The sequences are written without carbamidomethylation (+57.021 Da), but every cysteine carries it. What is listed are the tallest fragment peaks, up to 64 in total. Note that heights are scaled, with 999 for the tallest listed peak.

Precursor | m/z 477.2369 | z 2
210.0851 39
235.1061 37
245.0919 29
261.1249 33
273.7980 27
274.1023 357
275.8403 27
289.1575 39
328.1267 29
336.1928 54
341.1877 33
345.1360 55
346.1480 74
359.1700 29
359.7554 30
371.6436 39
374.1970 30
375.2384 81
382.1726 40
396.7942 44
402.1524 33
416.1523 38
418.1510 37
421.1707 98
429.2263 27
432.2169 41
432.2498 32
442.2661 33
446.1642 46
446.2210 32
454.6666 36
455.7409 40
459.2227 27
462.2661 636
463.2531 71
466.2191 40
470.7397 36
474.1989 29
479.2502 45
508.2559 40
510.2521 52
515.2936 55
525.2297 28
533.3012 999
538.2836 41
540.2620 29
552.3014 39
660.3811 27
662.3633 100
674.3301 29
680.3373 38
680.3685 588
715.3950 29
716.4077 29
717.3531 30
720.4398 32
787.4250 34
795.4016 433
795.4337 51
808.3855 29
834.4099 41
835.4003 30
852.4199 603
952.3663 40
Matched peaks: y3 = 375.2384 | y4 = 462.2661 | y5 = 533.3012 | y6 = 680.3685 | y7 = 795.4016 | y8 = 852.4199 | b3 = 274.1023 | b4 = 421.1707 | y5-H2O = 515.2936 | y6-H2O = 662.3633 | y8-H2O = 834.4099 | y8-NH3 = 835.4003 | b5-H2O = 474.1989
Best hit: TGDFASSLR
Assignment confidence: 0.99
Chemical formula: C40H64N12O15 | Calculated mass: 952.4614 Da | Mass error: -2.3 ppm | Bond coverage: 6 of 8 | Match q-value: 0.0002 | Protein: Protein FlbA (flbA, P21296) | Position in protein: 104-112 | Species: Caulobacter vibrioides | Order not shown by the fragments: S7-R9

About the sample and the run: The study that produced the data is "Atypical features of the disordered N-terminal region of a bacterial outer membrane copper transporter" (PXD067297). Organism: Caulobacter vibrioides NA1000. Experimental condition: strain: NA1000; medium: PYE. Protease used: trypsin. Recorded on timsTOF Pro.